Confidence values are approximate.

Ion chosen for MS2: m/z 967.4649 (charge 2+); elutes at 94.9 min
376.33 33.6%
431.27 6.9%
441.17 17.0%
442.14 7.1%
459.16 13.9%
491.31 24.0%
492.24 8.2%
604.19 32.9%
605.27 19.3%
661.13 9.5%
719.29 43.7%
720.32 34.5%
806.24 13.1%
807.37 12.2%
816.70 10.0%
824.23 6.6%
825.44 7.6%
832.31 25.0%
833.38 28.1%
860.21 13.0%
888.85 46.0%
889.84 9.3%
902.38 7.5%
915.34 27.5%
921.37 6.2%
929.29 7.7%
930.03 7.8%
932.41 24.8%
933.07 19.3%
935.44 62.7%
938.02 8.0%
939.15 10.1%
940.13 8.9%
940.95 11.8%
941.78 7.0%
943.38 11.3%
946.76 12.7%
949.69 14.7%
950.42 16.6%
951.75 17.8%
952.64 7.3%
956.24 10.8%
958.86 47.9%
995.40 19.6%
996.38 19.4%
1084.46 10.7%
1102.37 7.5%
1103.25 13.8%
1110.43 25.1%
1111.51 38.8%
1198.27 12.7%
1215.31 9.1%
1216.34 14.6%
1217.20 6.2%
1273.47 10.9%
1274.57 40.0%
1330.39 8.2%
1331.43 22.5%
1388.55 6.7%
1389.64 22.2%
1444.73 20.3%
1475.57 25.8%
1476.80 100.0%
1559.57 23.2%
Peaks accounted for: 376.33 = y1; 431.27 = a6; 441.17 = b6-H2O; 459.16 = b6; 491.31 = y2; 492.24 = y2 iso1; 604.19 = y3; 661.13 = b8; 719.29 = y4; 806.24 = b9-H2O; 824.23 = b9; 832.31 = y5; 888.85 = y14++; 921.37 = b10-H2O; 939.15 = b10; 995.40 = y6; 1102.37 = b11; 1110.43 = y7; 1215.31 = b12; 1273.47 = y8; 1330.39 = b13; 1388.55 = y9; 1475.57 = y10
Proposed peptides:
#1 ASGSGVSDYDYLDLDK(tmt) (99%)
Modifications: a TMT 6/10/11-plex tag on K16
Molecular formula: C81[13C]4H129N18[15N]O32
Calculated mass: 1932.9156 Da
Explained intensity: 33%
Bond coverage: 11 of 15
Order not shown by the fragments: A1-S2, G3-V6

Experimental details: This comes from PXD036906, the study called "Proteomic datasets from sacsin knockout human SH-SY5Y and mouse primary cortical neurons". The material is from Mus musculus. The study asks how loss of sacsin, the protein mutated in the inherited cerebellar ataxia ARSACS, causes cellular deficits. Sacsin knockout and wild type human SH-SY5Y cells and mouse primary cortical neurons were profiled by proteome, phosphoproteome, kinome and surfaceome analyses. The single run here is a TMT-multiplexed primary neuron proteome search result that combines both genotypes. The digesting enzyme was trypsin. The experiment used CID for fragmentation. Fragment m/z values are accurate only to about 0.5.